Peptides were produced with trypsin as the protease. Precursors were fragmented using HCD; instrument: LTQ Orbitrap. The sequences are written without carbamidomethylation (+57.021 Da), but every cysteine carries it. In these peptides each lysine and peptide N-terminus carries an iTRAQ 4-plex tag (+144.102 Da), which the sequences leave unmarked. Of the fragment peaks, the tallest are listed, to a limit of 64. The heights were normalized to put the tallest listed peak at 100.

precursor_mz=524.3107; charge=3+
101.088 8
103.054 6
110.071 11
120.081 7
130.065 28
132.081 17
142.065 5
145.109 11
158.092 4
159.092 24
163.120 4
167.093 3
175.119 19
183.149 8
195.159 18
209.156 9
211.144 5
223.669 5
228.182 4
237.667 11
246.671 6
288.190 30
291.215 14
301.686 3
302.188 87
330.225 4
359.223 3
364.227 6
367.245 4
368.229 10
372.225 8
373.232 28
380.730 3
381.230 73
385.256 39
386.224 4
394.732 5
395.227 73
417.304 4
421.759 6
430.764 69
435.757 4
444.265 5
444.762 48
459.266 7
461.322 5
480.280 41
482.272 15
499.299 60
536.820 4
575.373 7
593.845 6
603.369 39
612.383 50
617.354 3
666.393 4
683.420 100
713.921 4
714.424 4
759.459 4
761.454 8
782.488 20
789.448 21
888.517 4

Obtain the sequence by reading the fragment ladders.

The precursor is at m/z 524.3107, its charge is 3+, and its neutral mass is 1569.910 Da.

y ladder from the C-terminus, baseline water + proton = 19.018:
y1 175.119: +156.101 = R
y3 385.256: +210.137 = a gap that may be L/I + P (this step gives no order)
y4 499.299: +114.043 = N
y5 612.383: +113.084 = L/I
y6 683.420: +71.037 = A
y7 782.488: +99.068 = V
Subtract the last y ion from the whole peptide (MH+): 788.43 = a gap that this step does not resolve

b series, reading in from the N-terminus, initial value a proton (1.007):
b1 417.304: +416.297 = K(+144.10) with the terminal +144.10
b(n) 603.369: +186.065 = a gap that may be W, or A + D, or E + G (this step gives no order)
b(n) 789.448: +186.079 = W
b(n) 888.517: +99.069 = V

Reading, N- to C-terminus: K<186.065>WVALN<210.137>R (unresolved stretches are given as masses). Mass does not tell L from I, so L stands for either.

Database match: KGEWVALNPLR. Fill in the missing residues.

186.065 = GE (calculated 186.064)
210.137 = PL (calculated 210.137)
Calculated mass 1569.923 Da; observed 1569.910 Da.

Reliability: firm
Peak labels: 175.119 [y1 +R] | 385.256 [y3 +PL] | 499.299 [y4 +N] | 612.383 [y5 +L] | 683.420 [y6 +A] | 782.488 [y7 +V] | 417.304 [b1 +K] | 209.156 [b1(2+)] | 237.667 [b2(2+) +G] | 603.369 [b3 +E] | 302.188 [b3(2+)] | 789.448 [b4 +W] | 395.227 [b4(2+)] | 888.517 [b5 +V] | 444.762 [b5(2+)] | 480.280 [b6(2+) +A] | 536.820 [b7(2+) +L] | 593.845 [b8(2+) +N] | 158.092 [y1-NH3] | 367.245 [y3-H2O] | 368.229 [y3-NH3] | 482.272 [y4-NH3] | 666.393 [y6-NH3] | 386.224 [b4-H2O(2+)] | 435.757 [b5-H2O(2+)] | 575.373 [a3] | 761.454 [a4] | 183.149 [internal PL-CO] | 211.144 [internal PL] | 159.092 [imm W] | 145.109 [whole tag]